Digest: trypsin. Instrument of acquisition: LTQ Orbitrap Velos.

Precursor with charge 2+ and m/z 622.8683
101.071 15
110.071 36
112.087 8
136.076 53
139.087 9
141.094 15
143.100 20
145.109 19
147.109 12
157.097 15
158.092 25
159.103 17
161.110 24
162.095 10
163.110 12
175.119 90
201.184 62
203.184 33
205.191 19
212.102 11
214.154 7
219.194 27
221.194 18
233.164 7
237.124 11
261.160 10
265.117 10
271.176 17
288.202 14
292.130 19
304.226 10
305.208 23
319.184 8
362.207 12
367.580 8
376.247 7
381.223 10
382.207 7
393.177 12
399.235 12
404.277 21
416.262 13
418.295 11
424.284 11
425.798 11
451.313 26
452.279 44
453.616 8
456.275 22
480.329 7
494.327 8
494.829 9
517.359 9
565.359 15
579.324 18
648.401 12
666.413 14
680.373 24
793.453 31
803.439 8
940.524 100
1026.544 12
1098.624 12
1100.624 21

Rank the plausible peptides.
* (+304.21)-FLTYQIR, probability 99%

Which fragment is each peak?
[(101.071, "immonium Q"), (112.087, "immonium R-NH3"), (136.076, "immonium Y"), (158.092, "y1-NH3"), (175.119, "y1"), (237.124, "int TY-CO"), (265.117, "int TY"), (271.176, "y2-NH3"), (288.202, "y2"), (292.130, "int YQ"), (393.177, "int TYQ"), (399.235, "y3-NH3"), (416.262, "y3"), (424.284, "a1"), (452.279, "b1"), (565.359, "b2"), (579.324, "y4"), (648.401, "b3-H2O"), (666.413, "b3"), (680.373, "y5"), (793.453, "y6")]

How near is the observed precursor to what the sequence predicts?
m/z (calc) = 622.8689; error = -0.9 ppm.

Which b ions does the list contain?
b1, b2 and b3.